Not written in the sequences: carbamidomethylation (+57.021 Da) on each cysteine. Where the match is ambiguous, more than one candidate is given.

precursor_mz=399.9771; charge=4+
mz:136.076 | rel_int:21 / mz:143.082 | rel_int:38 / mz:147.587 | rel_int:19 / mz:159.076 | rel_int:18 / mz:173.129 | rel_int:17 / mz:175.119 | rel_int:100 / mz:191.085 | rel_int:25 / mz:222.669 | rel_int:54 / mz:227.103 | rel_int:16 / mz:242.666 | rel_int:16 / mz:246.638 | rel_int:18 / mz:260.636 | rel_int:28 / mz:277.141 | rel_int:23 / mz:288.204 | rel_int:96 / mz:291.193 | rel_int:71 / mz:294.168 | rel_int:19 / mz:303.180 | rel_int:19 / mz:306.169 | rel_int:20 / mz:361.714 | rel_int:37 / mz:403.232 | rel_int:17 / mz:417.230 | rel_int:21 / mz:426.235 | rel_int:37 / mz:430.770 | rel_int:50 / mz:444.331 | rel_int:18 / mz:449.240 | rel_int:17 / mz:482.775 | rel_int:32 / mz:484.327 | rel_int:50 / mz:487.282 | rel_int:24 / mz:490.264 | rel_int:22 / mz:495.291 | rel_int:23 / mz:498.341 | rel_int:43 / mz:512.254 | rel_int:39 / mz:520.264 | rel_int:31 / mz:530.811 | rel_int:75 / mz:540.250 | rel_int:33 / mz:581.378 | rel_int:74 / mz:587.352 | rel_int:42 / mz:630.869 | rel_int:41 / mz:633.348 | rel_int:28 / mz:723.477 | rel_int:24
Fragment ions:
y1 +R	175.12
y2 +L	288.20
y3 +K(me2)	444.33
y3(2+)	222.67
y5(2+) +YD	361.71
y6(2+) +E	426.24
y7(2+) +I	482.78
y11(3+)	487.28
b2 +HR	294.17
b2(2+)	147.59
b4 +PE	520.26
b4(2+)	260.64
b5 +L	633.35
y6-H2O(2+)	417.23
y8-NH3(2+)	530.81
b2-NH3	277.14
int. PE	227.10
imm Y	136.08
ID: HRPELIEYDK(me2)LR
How sure: 0.90
Precursor mass error: +0.6 ppm | Intensity explained: 49% | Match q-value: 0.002 | Protein's organism: Mus musculus | Observed mass: 1595.879 Da

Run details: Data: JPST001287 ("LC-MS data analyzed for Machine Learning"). organism=Mus musculus. Method study using machine learning to classify true peptide chromatographic peaks versus noise in LC-MS/MS data. Tryptic digests of a single mouse liver were analysed unlabelled for algorithm training and evaluation, and as a 1:1 mixture of light and heavy dimethyl-labelled peptides for a quantitative test. Sample conditions: strain: C57BL/6; material: liver; health: healthy adult male; extract: tryptic and Lys-C peptides; mix: light and heavy dimethyl-labelled liver digest 1:1. Proteolysis was carried out with trypsin. Acquisition instrument: Q Exactive.